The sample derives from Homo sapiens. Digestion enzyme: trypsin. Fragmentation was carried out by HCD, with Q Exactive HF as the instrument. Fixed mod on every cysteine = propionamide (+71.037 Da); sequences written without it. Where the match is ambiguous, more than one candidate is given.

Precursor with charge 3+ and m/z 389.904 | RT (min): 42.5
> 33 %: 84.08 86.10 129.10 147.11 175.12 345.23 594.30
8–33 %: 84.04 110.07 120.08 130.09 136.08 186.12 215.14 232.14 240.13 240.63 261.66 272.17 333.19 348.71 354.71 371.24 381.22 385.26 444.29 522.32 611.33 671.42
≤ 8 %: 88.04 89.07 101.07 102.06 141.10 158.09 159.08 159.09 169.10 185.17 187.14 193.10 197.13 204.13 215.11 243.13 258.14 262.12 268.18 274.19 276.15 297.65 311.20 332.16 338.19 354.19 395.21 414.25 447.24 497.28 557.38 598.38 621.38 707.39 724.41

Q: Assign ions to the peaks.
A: [(175.12, "y_1 +R"), (232.14, "y_2 +G"), (345.23, "y_3 +I"), (444.29, "y_4 +V"), (557.38, "y_5 +L"), (671.42, "y_6 +N"), (497.28, "b_4"), (611.33, "b_5 +N"), (724.41, "b_6 +L"), (158.09, "y_1-17"), (215.11, "y_2-17"), (268.18, "b_2-17"), (240.63, "b_4-17^2"), (594.30, "b_5-17"), (297.65, "b_5-17^2"), (707.39, "b_6-17"), (354.19, "b_6-17^2"), (84.08, "immonium K-17"), (86.10, "immonium L/I")]

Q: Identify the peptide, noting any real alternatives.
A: KRPN[+0.9840]NLVIGR [0.95]

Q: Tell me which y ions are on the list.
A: y1, y2, y3, y4, y5 and y6.

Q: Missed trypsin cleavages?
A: No cut occurred after K1, so the count is 1.

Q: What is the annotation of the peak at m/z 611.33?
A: The ion at m/z 611.33 is b_5, corresponding to the first 5 residues (KRPNN), charge 1+.

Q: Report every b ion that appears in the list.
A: b4, b5 and b6.